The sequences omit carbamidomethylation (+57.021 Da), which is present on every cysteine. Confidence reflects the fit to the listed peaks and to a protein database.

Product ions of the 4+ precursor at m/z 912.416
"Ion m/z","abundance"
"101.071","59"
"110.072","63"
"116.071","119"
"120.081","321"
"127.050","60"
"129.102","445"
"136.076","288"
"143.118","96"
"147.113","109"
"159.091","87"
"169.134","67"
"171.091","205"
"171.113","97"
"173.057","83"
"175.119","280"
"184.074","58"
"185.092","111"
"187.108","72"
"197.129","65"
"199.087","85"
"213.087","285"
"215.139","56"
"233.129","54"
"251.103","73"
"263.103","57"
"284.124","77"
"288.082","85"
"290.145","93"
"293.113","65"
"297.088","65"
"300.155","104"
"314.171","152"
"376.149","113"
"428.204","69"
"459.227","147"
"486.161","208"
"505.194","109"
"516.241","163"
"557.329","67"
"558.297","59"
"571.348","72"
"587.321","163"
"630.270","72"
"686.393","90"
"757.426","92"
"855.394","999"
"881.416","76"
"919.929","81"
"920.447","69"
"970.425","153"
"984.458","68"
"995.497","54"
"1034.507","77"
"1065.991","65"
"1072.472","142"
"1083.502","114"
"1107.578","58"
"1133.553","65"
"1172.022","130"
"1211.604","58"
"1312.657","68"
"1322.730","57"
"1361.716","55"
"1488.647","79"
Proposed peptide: none found
Precursor neutral mass: 3645.635 Da

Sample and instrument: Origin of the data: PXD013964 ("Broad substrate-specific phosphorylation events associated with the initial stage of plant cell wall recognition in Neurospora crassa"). The sample was taken from Neurospora crassa. Sample conditions: strain: FGSC 2489; genotype: wild type; medium: Vogel's salts, pre-grown on 2% sucrose; treatment: glucomannodextrins; dose: 2 mM; time: 2 minute. For digestion, trypsin was used. The mass spectrometer used for acquisition was Q Exactive.